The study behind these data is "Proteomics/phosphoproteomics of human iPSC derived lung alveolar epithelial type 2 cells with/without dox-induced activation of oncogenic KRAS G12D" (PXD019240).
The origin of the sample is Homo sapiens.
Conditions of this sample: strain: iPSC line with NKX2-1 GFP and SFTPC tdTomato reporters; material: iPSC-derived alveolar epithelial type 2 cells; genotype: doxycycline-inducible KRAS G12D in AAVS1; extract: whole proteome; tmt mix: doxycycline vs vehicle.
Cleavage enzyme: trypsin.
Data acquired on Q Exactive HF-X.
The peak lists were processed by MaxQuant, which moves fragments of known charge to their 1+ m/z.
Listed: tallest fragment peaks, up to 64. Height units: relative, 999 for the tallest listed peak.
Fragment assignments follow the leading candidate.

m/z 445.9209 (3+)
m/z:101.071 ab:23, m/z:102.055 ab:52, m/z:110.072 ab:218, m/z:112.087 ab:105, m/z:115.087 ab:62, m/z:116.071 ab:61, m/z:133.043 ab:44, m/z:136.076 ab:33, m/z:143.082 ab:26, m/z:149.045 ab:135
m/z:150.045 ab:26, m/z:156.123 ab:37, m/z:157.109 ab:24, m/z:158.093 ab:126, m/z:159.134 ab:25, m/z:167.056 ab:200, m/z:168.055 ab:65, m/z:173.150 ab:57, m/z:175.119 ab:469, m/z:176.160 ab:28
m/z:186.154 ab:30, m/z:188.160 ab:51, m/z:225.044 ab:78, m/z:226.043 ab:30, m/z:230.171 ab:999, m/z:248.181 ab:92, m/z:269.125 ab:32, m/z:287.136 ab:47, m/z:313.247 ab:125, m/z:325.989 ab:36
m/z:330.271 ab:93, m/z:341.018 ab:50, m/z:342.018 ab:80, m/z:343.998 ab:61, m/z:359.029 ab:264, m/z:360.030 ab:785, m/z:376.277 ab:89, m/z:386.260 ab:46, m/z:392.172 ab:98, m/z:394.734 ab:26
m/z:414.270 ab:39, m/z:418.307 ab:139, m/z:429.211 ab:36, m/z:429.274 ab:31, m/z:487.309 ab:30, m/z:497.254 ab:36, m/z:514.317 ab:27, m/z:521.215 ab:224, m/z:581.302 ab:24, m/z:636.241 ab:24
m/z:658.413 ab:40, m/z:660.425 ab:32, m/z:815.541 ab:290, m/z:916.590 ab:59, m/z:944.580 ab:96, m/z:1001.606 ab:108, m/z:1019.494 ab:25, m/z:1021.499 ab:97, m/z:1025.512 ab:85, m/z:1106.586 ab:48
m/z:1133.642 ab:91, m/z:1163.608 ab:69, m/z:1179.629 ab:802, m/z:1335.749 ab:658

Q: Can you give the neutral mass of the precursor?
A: Subtract 1.00728 from the m/z and multiply the result by 3: 1334.741 Da.

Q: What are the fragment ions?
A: 175.119: y1, 392.172: y3, 521.215: y4, 636.241: y5, 497.254: y6^2, 815.541: b3, 944.580: b4, 1001.606: b5, 157.109: y1-18, 158.093: y1-17, 916.590: a4, 1335.749: prec, 102.055: imm(E), 112.087: imm(R-17), 133.043: imm(C(cam)), 230.171: tag ion

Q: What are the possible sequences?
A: (+229.16)-LK(+229.16)DEGC(+57.02)R, 99%

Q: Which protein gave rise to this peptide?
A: Dual specificity protein phosphatase 6 (DUSP6, Q16828), residues 122 to 128.

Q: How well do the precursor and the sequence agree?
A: theoretical_mz=445.9200; error=+2.0 ppm.